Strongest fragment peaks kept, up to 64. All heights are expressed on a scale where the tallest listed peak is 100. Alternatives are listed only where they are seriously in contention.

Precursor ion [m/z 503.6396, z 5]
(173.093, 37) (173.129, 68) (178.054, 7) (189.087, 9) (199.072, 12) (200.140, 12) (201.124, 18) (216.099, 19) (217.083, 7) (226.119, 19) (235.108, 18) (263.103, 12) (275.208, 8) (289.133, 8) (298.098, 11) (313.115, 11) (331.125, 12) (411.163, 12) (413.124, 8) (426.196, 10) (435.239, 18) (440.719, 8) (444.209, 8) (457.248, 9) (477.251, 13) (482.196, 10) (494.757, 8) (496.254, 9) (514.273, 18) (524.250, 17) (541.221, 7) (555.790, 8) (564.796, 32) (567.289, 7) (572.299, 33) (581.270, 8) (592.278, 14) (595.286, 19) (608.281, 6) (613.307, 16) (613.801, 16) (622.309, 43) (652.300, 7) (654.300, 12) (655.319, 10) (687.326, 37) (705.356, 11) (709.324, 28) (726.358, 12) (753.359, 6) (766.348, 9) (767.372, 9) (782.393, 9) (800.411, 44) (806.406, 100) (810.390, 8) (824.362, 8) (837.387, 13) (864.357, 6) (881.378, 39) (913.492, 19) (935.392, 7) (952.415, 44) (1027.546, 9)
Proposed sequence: ATAGDTHLGGQDFDTNLLDHC(cam)KK [99%]
Elemental formula: C105H164N32O38S | Calculated monoisotopic mass: 2513.1605 Da | Mass error: +0.4 ppm | Bonds covered: 12 of 22 | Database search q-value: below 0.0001 | Source protein: non-chaperonin molecular chaperone ATPase (FUG_LOCUS257980, A0A2H3GBU1) | Residues the ladder does not order: A1-T2, A3-L8, G9-Q11, D12-F13
Identified fragments:
(173.093, 37) [b2] (173.129, 68) [none] (178.054, 7) [none] (189.087, 9) [none] (199.072, 12) [none] (200.140, 12) [none] (201.124, 18) [none] (216.099, 19) [none] (217.083, 7) [none] (226.119, 19) [b3-H2O] (235.108, 18) [none] (263.103, 12) [none] (275.208, 8) [y2] (289.133, 8) [none] (298.098, 11) [none] (313.115, 11) [internal DTN-H2O] (331.125, 12) [internal DTN] (411.163, 12) [internal GDTH] (413.124, 8) [internal DHC(cam)] (426.196, 10) [internal HC(cam)K] (435.239, 18) [y3] (440.719, 8) [none] (444.209, 8) [internal DTNL] (457.248, 9) [y7^2+] (477.251, 13) [none] (482.196, 10) [none] (494.757, 8) [none] (496.254, 9) [none] (514.273, 18) [y8^2+] (524.250, 17) [none] (541.221, 7) [internal DHC(cam)K] (555.790, 8) [y9-H2O^2+] (564.796, 32) [y9^2+] (567.289, 7) [none] (572.299, 33) [y4] (581.270, 8) [none] (592.278, 14) [none] (595.286, 19) [none] (608.281, 6) [none] (613.307, 16) [y10-H2O^2+] (613.801, 16) [y10-NH3^2+] (622.309, 43) [y10^2+] (652.300, 7) [none] (654.300, 12) [none] (655.319, 10) [none] (687.326, 37) [y5] (705.356, 11) [none] (709.324, 28) [none] (726.358, 12) [none] (753.359, 6) [y12^2+] (766.348, 9) [none] (767.372, 9) [b8] (782.393, 9) [y6-H2O] (800.411, 44) [y6] (806.406, 100) [none] (810.390, 8) [none] (824.362, 8) [none] (837.387, 13) [y14-NH3^2+] (864.357, 6) [none] (881.378, 39) [none] (913.492, 19) [y7] (935.392, 7) [none] (952.415, 44) [none] (1027.546, 9) [y8]

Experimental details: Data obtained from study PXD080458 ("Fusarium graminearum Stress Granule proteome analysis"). The origin of the sample is Fusarium graminearum. The sample: extract: stress granule-enriched fraction. The enzyme used for digestion was trypsin. The experiment used Q Exactive as its mass spectrometer.